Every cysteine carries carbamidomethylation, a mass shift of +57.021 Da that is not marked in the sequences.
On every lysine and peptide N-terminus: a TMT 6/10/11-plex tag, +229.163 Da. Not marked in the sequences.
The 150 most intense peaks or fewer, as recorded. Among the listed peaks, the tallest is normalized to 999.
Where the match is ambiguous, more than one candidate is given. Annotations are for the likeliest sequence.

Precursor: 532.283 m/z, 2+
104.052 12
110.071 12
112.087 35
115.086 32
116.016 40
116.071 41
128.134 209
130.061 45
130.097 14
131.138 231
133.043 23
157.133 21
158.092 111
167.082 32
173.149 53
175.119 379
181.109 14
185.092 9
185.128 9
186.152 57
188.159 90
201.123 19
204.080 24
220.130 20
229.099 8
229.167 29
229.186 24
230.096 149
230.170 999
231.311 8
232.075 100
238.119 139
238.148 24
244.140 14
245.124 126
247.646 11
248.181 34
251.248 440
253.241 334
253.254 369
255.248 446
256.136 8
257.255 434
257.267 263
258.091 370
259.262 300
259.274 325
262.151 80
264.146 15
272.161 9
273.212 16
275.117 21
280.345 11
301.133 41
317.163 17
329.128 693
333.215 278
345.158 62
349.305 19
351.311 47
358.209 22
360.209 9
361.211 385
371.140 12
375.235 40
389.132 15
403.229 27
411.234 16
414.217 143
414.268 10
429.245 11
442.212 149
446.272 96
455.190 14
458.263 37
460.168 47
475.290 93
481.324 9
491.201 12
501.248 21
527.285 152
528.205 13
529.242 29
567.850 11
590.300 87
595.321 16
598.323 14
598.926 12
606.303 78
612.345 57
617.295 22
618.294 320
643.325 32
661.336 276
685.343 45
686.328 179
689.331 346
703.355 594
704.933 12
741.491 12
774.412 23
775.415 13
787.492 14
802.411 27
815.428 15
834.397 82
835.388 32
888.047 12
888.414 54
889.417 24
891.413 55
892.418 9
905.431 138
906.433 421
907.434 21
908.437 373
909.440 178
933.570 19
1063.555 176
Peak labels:
mz,ion
230.170,tag ion
329.128,int(PCA)
703.355,y6
361.211,b1
175.119,y1
689.331,b4
618.294,b3
333.215,a1
661.336,a4
131.138,reporter ion
128.134,reporter ion
686.328,y6-NH3
1063.555,p
442.212,int(PCAI)
245.124,y2-NH3
158.092,y1-NH3
446.272,y4
590.300,a3
262.151,y2
606.303,y5
345.158,int(CAI)
685.343,y6-H2O
375.235,y3
458.263,b2
112.087,imm(R-NH3)
529.242,int(PCAIS)
802.411,b5
133.043,imm(C(cam))
358.209,y3-NH3
244.140,y2-H2O
104.052,imm(M)
429.245,y4-NH3
272.161,int(AIS)
Rank 1: MPCAISR [confident]
Modifications: only the fixed ones | Intensity explained: 48% | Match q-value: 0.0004 | From protein: Vitellogenin domain-containing protein (MGAL_10B076141, A0A8B6HLJ4) | Residues: 533-539 | Species: Mytilus galloprovincialis | Precursor neutral mass: 1062.551 Da | Residues the ladder does not order: none

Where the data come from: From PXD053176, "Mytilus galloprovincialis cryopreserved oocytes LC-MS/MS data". The sample material stems from Mytilus galloprovincialis. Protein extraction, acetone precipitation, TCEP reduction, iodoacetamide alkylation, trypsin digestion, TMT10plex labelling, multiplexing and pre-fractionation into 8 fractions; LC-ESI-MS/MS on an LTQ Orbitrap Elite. Recorded for this sample: material: oocytes; multiplexed conditions: seawater control, DMSO 1.5 M, ethylene glycol 1.5 M, each cryoprotectant with flash freezing or monitored slow freezing; fraction: 6. For digestion, trypsin was used. Spectra from LTQ Orbitrap Elite.